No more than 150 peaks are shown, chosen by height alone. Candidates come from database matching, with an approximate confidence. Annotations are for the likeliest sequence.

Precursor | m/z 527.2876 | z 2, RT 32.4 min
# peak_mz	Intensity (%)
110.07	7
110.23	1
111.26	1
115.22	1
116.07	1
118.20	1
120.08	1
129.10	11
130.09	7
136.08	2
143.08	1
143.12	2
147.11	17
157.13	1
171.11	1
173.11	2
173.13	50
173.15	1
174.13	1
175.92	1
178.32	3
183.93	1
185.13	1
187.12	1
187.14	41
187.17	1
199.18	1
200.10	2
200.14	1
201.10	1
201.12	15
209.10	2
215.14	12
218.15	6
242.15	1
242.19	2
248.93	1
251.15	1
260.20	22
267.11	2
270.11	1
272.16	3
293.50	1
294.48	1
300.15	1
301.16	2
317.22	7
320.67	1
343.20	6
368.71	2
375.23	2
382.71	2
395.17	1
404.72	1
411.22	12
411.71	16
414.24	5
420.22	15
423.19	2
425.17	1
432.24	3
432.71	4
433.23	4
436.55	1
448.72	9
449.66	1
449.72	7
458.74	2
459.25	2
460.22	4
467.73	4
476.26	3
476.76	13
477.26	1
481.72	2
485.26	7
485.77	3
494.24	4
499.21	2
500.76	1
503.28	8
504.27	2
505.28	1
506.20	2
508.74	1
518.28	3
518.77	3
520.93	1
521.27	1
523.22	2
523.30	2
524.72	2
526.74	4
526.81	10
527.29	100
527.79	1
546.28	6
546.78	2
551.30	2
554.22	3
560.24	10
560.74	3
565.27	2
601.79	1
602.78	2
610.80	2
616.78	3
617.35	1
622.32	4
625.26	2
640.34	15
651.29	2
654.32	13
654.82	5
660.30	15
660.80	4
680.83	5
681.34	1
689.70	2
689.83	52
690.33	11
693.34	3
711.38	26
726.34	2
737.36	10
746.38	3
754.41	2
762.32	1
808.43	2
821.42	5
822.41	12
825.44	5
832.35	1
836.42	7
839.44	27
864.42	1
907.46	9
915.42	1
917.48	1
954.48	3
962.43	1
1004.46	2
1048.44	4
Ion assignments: 110.07: imm. H, 129.10: y(1)-H2O, 130.09: y(1)-NH3, 143.12: int(VA-CO), 147.11: y(1), 171.11: int(VA), 187.14: a(2), 200.10: int(QA), 200.14: y(2)-H2O, 201.12: y(2)-NH3, 209.10: int(AH), 215.14: b(2), 218.15: y(2), 242.15: int(LQ), 317.22: y(3), 320.67: y(6) 2+, 343.20: b(3), 395.17: int(AHAD), 411.22: y(8)-H2O 2+, 411.71: y(8)-NH3 2+, 414.24: b(4), 420.22: y(8) 2+, 423.19: int(HADV), 432.24: y(4), 476.76: y(9) 2+, 485.26: y(5)-H2O, 503.28: y(5), 518.28: prec-H2O 2+, 518.77: prec-NH3 2+, 523.30: a(5), 527.29: prec 2+, 527.79: prec 2+ 13C, 551.30: b(5), 640.34: y(6), 711.38: y(7), 737.36: b(7), 808.43: a(8), 821.42: y(8)-H2O, 822.41: y(8)-NH3, 836.42: b(8), 839.44: y(8), 907.46: b(9)
Ranked matches: {"TLQAHADVAK": "very strong"}
Formula: C45H76N14O15
Calculated monoisotopic mass: 1052.5615 Da
Mass error: -0.8 ppm
Matched intensity: 54%
Bond coverage: 9 of 9
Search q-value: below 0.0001
Measured neutral mass: 1052.561 Da
Termini: one end was not made by the enzyme

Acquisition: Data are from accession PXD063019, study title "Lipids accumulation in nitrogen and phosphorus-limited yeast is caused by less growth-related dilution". Species in the dataset: Yarrowia lipolytica and Rhodotorula toruloides. Sample conditions: strain: IFO0880; material: cells; method: label-free data-dependent acquisition, Orbitrap Fusion Lumos. The protease used was trypsin. Fragmentation = HCD.